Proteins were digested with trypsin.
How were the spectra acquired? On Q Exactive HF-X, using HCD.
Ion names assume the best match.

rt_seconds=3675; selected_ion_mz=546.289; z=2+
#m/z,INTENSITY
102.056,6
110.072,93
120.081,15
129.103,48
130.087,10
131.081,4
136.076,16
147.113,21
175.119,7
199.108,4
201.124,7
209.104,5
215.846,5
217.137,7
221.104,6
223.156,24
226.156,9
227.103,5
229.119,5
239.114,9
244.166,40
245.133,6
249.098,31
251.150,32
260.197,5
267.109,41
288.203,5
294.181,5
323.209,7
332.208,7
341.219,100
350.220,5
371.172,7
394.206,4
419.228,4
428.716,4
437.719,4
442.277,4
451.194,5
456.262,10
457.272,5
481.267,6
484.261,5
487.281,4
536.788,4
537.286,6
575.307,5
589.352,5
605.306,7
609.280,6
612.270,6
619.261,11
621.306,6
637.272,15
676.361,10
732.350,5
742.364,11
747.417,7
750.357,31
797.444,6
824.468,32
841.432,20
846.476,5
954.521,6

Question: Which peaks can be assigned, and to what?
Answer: 110.072 -> immonium H | 129.103 -> y1-H2O | 130.087 -> y1-NH3 | 147.113 -> y1 | 201.124 -> y2-NH3 | 223.156 -> a2 | 251.150 -> b2 | 332.208 -> b3-H2O | 350.220 -> b3 | 394.206 -> b6++ | 419.228 -> y4 | 428.716 -> b7-H2O++ | 437.719 -> b7++ | 487.281 -> b4 | 537.286 -> precursor-H2O++ | 605.306 -> y5 | 742.364 -> y6 | 841.432 -> y7 | 954.521 -> y8

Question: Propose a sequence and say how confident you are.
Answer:
#1 HLVHWNSAK (0.99)

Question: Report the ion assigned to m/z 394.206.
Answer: m/z 394.206 represents b6++, namely the first 6 residues (HLVHWN), charge 2+.